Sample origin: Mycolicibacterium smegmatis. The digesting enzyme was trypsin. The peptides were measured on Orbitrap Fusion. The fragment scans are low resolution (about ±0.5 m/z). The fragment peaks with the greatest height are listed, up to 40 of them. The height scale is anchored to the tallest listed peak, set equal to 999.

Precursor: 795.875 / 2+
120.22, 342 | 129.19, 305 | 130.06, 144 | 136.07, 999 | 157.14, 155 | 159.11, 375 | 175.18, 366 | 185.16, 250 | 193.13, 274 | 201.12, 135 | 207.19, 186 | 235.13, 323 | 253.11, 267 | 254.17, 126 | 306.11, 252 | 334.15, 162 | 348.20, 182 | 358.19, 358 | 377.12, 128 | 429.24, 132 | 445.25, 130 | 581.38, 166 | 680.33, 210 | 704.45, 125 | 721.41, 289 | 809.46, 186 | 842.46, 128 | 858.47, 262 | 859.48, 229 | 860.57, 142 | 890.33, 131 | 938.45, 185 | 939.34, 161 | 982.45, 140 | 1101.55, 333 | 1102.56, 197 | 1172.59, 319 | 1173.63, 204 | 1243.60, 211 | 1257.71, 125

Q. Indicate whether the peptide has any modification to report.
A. Negative.

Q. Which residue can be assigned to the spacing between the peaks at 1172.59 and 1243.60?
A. Spacing 71.01 -> alanine (A), residue mass 71.04.

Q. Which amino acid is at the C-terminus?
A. Arginine, written R.

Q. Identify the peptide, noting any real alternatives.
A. LAYAAYEEVFGSDR
Confidence in the match: 99%
Not ruled out: none close

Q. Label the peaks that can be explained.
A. 120.22 [immonium F]; 136.07 [immonium Y]; 157.14 [a(2) or y(1)-H2O]; 175.18 [y(1)]; 185.16 [b(2)]; 348.20 [b(3)]; 377.12 [y(3)]; 581.38 [y(5)]; 680.33 [y(6)]; 809.46 [y(7)]; 938.45 [y(8)]; 1101.55 [y(9)]; 1102.56 [y(9) 13C]; 1172.59 [y(10)]; 1173.63 [y(10) 13C]; 1243.60 [y(11)]

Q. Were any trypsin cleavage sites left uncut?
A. There are none.

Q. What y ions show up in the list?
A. y1, y3, y5, y6, y7, y8, y9, y10 and y11.

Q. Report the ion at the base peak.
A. That's immonium Y at m/z 136.07, in other words the immonium ion of tyrosine.